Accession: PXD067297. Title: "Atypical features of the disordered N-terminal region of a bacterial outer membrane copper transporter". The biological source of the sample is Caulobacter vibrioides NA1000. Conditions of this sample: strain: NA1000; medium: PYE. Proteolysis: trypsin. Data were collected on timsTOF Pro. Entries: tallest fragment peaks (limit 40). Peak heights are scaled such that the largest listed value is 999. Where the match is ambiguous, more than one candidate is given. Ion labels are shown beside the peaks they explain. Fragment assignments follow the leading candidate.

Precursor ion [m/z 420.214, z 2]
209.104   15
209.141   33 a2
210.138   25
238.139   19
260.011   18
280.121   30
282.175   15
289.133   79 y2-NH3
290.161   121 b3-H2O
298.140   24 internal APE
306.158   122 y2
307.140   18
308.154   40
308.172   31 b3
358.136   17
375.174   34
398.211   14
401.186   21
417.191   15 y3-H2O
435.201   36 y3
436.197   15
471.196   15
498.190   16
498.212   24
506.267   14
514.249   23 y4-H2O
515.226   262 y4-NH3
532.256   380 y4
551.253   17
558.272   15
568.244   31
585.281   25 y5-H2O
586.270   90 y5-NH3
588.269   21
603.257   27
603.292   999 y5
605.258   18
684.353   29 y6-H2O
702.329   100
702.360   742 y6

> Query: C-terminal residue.
Arginine, R.

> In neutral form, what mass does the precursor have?
Neutral mass = 2 × (m/z − 1.00728) = 838.413 Da.

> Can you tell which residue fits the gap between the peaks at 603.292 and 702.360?
A difference of 99.068 is observed; it matches valine (V), residue mass 99.068.

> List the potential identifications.
HVAPEMR
P(correct): 99%

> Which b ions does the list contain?
b3.

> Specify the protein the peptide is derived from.
Glycerophosphoryl diester phosphodiesterase (CCNA_02240, A0A0H3C9X0), residues 184 to 190.

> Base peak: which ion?
m/z 603.292 represents y5, namely the last 5 residues (APEMR), charge 1+.

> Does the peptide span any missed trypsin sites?
Zero.